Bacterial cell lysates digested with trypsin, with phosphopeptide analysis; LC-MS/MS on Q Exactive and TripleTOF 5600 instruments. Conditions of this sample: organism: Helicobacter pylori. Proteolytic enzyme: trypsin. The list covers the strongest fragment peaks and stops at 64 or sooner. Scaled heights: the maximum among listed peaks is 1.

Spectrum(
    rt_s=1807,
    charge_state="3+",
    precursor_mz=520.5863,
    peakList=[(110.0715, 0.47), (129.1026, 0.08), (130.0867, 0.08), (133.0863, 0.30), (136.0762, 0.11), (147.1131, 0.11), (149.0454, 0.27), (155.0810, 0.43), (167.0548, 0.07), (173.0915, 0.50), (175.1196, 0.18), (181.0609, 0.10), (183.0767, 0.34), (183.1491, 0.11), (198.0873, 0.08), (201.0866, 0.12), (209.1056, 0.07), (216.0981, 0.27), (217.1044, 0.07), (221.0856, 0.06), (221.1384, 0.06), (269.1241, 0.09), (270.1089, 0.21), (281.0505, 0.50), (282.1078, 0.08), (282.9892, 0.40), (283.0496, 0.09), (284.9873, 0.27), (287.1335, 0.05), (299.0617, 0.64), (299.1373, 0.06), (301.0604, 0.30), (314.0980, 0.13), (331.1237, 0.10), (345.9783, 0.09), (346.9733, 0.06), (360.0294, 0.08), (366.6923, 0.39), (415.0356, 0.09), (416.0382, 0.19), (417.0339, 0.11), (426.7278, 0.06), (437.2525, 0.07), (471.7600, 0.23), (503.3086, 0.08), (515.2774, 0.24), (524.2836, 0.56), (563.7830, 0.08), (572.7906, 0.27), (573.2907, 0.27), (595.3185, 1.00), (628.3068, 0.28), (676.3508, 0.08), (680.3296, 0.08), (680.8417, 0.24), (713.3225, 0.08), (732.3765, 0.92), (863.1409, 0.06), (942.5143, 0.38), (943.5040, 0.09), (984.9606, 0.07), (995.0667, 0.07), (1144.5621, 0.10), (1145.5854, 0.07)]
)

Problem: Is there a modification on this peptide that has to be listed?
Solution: Nope.

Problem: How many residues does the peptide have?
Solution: Number of residues: 14.

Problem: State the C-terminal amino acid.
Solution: Arginine, i.e. R.

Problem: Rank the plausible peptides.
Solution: {"EASQDSPIHASVYR": 0.99}

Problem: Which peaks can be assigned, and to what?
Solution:
| m/z | ion |
|---|---|
| 595.3185 | y5 |
| 732.3765 | y6 |
| 524.2836 | y4 |
| 173.0915 | a2 |
| 110.0715 | Imm-H |
| 366.6923 | y6(2+) |
| 942.5143 | y8 |
| 183.0767 | b2-H2O |
| 628.3068 | y11-NH3(2+) |
| 216.0981 | SQ internal |
| 573.2907 | y10(2+) M+1 |
| 572.7906 | y10(2+) |
| 515.2774 | y9(2+) |
| 471.7600 | y8(2+) |
| 270.1089 | b3-H2O |
| 175.1196 | y1 |
| 201.0866 | b2 |
| 136.0762 | Imm-Y |
| 1144.5621 | y10 |
| 331.1237 | SQD internal |
| 269.1241 | ASQ-H2O internal |
| 563.7830 | y10-H2O(2+) |
| 680.3296 | y12(2+) |
| 198.0873 | SQ-H2O internal |
| 437.2525 | y3 |
| 287.1335 | ASQ internal |

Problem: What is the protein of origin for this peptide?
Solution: Class II aldolase/adducin N-terminal domain-containing protein (B0X64_09015, A0A4Y4XG15, Helicobacter pylori), residues 97 to 110; number of other genes with the same peptide: 7.

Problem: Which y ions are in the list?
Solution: y1, y3, y4, y5, y6, y8, y9, y10 and y12.

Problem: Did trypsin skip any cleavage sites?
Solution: Count: 0.

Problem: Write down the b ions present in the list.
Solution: b2.